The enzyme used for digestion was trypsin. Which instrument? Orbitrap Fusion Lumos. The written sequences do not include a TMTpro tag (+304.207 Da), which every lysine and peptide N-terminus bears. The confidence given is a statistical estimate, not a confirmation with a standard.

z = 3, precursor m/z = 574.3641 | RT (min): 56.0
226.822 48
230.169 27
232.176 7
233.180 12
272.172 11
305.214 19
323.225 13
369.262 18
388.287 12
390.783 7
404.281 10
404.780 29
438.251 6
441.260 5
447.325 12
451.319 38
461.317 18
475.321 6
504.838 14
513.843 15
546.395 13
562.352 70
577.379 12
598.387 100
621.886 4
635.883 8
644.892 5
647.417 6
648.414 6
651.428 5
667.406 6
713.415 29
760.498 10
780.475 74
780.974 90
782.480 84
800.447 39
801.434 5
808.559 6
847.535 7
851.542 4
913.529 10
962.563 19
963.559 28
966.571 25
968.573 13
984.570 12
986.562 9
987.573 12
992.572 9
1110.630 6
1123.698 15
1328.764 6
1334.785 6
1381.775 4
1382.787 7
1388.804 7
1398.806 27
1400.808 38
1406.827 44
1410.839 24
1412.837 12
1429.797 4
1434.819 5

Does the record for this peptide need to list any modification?
Yes. To be listed: deamidation on N5.

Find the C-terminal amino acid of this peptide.
Lysine (K).

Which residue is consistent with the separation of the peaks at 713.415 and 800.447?
The distance between the peaks is 87.032, which fits the residue mass of serine (S), 87.032.

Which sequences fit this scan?
  KAISN[Deamidated]FK (prob. 99%)

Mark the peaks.
305.214 [whole tag] | 369.262 [b1²⁺] | 404.780 [b2²⁺] | 451.319 [y1] | 504.838 [b4²⁺] | 562.352 [b5²⁺] | 598.387 [y2] | 635.883 [b6²⁺] | 713.415 [y3] | 800.447 [y4] | 808.559 [b2] | 913.529 [y5] | 984.570 [y6] | 1123.698 [b5]

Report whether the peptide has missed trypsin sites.
1 skipped, after K1.

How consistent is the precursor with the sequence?
The expected m/z is 574.3641, making the error 0.0 ppm.

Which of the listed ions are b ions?
b1, b2, b4, b5 and b6.

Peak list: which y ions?
y1, y2, y3, y4, y5 and y6.